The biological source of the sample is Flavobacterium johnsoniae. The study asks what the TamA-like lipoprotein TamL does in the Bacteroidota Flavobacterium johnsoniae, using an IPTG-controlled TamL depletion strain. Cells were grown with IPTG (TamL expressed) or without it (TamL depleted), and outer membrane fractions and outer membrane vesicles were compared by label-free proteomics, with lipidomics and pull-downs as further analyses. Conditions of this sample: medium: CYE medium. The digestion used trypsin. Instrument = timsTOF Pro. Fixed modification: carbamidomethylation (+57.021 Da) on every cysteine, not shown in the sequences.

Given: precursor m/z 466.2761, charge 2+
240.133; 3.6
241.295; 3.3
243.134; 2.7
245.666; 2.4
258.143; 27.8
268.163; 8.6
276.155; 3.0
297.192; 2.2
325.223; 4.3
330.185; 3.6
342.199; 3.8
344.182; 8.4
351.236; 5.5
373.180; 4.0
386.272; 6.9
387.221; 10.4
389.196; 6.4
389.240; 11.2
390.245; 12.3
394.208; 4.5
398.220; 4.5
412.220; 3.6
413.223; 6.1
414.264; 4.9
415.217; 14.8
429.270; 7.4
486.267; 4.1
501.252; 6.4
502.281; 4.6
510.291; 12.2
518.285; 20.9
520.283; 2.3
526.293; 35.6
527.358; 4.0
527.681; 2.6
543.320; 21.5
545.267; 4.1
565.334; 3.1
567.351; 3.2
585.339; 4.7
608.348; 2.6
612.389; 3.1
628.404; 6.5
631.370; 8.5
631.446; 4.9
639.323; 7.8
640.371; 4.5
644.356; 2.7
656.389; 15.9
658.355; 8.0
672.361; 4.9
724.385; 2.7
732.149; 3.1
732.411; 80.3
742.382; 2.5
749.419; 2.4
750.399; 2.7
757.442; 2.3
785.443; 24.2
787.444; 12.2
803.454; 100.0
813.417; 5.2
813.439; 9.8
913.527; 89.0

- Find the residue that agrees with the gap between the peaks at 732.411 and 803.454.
  They sit 71.043 apart, and that matches alanine (A) (residue mass 71.037).

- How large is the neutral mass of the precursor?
  With 1.00728 as the proton mass, (m/z − 1.00728) × 2 = 930.538 Da.

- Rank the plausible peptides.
  KATLEIEK
Conf.: very high

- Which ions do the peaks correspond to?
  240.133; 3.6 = ?
241.295; 3.3 = ?
243.134; 2.7 = int LE
245.666; 2.4 = ?
258.143; 27.8 = y_2-H2O
268.163; 8.6 = ?
276.155; 3.0 = y_2
297.192; 2.2 = ?
325.223; 4.3 = ?
330.185; 3.6 = ?
342.199; 3.8 = ?
344.182; 8.4 = int TLE
351.236; 5.5 = ?
373.180; 4.0 = ?
386.272; 6.9 = ?
387.221; 10.4 = ?
389.196; 6.4 = ?
389.240; 11.2 = y_3
390.245; 12.3 = ?
394.208; 4.5 = ?
398.220; 4.5 = ?
412.220; 3.6 = ?
413.223; 6.1 = ?
414.264; 4.9 = b_4
415.217; 14.8 = int ATLE
429.270; 7.4 = ?
486.267; 4.1 = ?
501.252; 6.4 = y_4-NH3
502.281; 4.6 = ?
510.291; 12.2 = ?
518.285; 20.9 = y_4
520.283; 2.3 = ?
526.293; 35.6 = b_5-NH3
527.358; 4.0 = ?
527.681; 2.6 = ?
543.320; 21.5 = b_5
545.267; 4.1 = ?
565.334; 3.1 = ?
567.351; 3.2 = ?
585.339; 4.7 = ?
608.348; 2.6 = ?
612.389; 3.1 = ?
628.404; 6.5 = a_6
631.370; 8.5 = y_5
631.446; 4.9 = ?
639.323; 7.8 = ?
640.371; 4.5 = ?
644.356; 2.7 = ?
656.389; 15.9 = b_6
658.355; 8.0 = ?
672.361; 4.9 = ?
724.385; 2.7 = ?
732.149; 3.1 = ?
732.411; 80.3 = y_6
742.382; 2.5 = ?
749.419; 2.4 = ?
750.399; 2.7 = ?
757.442; 2.3 = a_7
785.443; 24.2 = b_7
787.444; 12.2 = ?
803.454; 100.0 = y_7
813.417; 5.2 = ?
813.439; 9.8 = ?
913.527; 89.0 = ?

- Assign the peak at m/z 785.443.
  m/z 785.443 is due to b_7, that is, the first 7 residues (KATLEIE), charge 1+.

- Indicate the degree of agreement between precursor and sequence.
  The error is -1.0 ppm, given a calculated m/z of 466.2766.

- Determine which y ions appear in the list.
  y2, y3, y4, y5, y6 and y7.

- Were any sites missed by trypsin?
  1 left uncut: after K1.